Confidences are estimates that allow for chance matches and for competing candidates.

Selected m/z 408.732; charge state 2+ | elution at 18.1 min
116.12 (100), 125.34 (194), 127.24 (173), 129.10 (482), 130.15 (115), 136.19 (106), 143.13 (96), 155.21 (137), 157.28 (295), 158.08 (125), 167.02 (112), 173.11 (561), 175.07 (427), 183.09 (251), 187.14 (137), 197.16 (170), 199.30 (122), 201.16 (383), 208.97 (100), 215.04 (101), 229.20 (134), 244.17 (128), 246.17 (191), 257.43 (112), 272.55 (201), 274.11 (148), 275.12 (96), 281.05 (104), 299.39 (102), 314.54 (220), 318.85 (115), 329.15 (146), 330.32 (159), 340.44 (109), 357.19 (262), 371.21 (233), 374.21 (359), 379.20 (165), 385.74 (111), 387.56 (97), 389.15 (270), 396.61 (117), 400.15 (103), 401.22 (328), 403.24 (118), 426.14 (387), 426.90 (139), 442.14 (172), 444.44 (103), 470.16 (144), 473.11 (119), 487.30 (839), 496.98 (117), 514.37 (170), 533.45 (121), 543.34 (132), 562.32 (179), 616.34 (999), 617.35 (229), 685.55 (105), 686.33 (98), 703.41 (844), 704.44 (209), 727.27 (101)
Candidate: LSEIQAR - almost certain
Modified residues: none
Chemical formula: C34H61N11O12
Monoisotopic mass: 815.4501 Da
Matched intensity: 42%
Bonds covered: 6 of 6
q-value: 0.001
Precursor neutral mass: 815.449 Da
Fragment matches: 173.11 (a2) | 175.07 (y1) | 183.09 (b2-H2O) | 201.16 (b2) | 244.17 (y4++) | 246.17 (y2) | 357.19 (y3-NH3) | 374.21 (y3) | 487.30 (y4) | 616.34 (y5) | 617.35 (y5 isotope) | 703.41 (y6) | 704.44 (y6 isotope)

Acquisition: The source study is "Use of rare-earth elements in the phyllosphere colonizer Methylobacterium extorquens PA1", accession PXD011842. Origin (species): Methylorubrum extorquens PA1. The sample: strain: PA1; material: bacterial cells. Proteins were subjected to digestion with trypsin. Fragmentation by HCD; spectra measured on Orbitrap Fusion. The fragment scans are low resolution (about ±0.5 m/z).